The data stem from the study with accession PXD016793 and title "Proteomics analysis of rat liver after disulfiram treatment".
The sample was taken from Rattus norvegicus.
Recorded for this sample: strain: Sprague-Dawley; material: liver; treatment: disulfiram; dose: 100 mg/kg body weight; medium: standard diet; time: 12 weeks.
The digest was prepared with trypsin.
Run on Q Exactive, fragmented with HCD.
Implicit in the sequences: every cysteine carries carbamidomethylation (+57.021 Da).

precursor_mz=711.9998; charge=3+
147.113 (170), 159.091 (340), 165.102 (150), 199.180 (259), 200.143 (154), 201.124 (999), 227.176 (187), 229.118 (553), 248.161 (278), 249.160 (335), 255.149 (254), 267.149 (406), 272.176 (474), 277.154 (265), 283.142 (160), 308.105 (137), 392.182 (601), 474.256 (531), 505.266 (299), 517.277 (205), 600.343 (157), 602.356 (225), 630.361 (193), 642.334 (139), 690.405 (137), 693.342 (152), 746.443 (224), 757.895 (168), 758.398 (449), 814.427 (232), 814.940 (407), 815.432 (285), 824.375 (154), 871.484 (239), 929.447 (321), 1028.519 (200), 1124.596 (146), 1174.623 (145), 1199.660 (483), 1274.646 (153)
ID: FFDSACTMGAYHPLLFEK (60%)
Neutral mass: 2132.978 Da
Marked peaks: {"y(1)": 147.113, "y(6)": 746.443, "y(10)": 1174.623, "a(2)": 267.149}